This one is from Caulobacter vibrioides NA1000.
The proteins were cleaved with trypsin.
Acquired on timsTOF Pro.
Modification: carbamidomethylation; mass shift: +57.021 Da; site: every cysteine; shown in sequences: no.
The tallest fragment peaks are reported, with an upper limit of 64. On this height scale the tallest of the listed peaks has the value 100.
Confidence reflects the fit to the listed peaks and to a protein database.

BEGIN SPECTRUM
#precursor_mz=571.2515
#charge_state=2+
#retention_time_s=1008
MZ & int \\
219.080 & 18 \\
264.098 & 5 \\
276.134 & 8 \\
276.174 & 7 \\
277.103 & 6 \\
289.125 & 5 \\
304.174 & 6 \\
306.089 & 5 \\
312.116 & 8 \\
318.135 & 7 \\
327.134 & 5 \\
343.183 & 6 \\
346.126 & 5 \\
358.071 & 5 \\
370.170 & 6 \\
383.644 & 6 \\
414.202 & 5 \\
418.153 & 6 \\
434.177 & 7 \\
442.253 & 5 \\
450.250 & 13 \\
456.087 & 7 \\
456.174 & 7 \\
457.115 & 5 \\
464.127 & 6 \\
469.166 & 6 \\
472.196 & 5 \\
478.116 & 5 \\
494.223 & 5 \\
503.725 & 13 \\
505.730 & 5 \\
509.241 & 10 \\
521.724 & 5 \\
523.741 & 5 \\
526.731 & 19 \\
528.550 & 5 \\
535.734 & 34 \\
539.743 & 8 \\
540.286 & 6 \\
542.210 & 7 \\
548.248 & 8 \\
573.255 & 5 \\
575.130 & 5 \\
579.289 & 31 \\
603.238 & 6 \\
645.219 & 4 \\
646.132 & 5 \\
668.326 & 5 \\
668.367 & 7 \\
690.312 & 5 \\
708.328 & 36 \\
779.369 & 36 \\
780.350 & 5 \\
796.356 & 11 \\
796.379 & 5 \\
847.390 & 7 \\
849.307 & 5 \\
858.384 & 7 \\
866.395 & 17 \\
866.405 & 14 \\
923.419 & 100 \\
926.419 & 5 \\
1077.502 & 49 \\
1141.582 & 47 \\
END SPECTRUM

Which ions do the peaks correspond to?
450.25: y3
579.29: y4
708.33: y5
779.37: y6
866.41: y7
923.42: y8
535.73: y9^2
219.08: b2
434.18: b5
690.31: y5-H2O
526.73: y9-H2O^2
276.13: internal FQ

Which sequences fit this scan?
{"AM(ox)GSAEEFQR": "99%"}